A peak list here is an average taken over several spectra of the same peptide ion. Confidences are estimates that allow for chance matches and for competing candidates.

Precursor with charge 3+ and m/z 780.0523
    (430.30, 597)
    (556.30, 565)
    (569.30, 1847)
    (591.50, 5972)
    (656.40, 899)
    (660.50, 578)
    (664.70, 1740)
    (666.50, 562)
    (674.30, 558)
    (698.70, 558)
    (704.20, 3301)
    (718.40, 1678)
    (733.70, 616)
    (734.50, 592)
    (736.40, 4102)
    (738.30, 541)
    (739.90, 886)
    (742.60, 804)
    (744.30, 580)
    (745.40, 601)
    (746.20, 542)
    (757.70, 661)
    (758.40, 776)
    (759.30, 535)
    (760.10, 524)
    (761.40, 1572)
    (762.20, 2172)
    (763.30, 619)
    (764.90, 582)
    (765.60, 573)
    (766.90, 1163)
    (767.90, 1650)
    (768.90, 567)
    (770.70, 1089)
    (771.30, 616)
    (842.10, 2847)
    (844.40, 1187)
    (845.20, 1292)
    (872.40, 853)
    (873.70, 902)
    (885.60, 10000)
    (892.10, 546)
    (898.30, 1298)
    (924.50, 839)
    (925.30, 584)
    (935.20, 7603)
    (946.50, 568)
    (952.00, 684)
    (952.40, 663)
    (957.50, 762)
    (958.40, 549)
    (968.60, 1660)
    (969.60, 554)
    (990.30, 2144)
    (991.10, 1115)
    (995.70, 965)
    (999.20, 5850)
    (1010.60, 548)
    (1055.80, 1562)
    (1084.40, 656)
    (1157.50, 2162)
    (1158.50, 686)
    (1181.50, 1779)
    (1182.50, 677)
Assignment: DLLQVSKPEFPWDNIDMYK
Match probability: 99%
Alternative assignments: none found
Modifications: none; Calculated mass: 2337.1351 Da; Protein match: Proenkephalin-A (Penk, P04094)
Labelled peaks: {"y4": 556.30, "y7 +DNI": 898.30, "y8 +W": 1084.40, "y9 +P": 1181.50, "y9^2+": 591.50, "y10^2+ +F": 664.70, "y13^2+ +KPE": 842.10, "y14^2+ +S": 885.60, "y15^2+ +V": 935.20, "y16^2+ +Q": 999.20, "y17^2+ +L": 1055.80, "y17^3+": 704.20, "b5": 569.30, "b6 +S": 656.40, "b9 +KPE": 1010.60, "b10 +F": 1157.50, "b15^2+": 892.10, "b10 isotope": 1158.50, "y9 isotope": 1182.50}

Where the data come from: Taxon: Rattus norvegicus. Fragmentation was done with CID. Fragment tolerance: 0.5 m/z.